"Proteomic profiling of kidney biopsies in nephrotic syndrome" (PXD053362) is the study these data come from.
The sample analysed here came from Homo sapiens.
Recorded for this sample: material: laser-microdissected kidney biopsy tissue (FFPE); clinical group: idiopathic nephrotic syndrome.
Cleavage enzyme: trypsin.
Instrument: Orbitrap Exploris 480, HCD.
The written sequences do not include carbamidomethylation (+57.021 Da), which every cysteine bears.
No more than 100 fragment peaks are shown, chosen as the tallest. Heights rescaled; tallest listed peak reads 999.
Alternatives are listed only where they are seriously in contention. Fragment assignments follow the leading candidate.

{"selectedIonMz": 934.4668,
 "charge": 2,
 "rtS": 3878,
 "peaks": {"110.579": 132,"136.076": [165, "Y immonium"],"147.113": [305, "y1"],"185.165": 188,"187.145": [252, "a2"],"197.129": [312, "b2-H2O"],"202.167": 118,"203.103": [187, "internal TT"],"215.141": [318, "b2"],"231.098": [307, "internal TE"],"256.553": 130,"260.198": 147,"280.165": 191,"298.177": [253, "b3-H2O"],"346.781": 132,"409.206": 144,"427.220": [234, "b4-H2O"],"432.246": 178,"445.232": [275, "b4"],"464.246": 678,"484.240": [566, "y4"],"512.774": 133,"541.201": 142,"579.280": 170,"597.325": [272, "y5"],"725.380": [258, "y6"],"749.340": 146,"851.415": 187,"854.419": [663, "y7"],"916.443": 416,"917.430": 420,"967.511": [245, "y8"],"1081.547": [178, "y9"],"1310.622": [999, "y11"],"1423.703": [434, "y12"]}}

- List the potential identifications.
  LTTEIDNNIEQISSYK, probability 0.99

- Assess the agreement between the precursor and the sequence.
  By calculation the m/z is 934.4678, which means an error of -1.1 ppm.

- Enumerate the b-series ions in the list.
  b2 and b4.

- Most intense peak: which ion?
  The peak at m/z 1310.622 is the ion y11, which here means the last 11 residues (DNNIEQISSYK), charge 1+.

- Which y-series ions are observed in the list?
  y1, y4, y5, y6, y7, y8, y9, y11 and y12.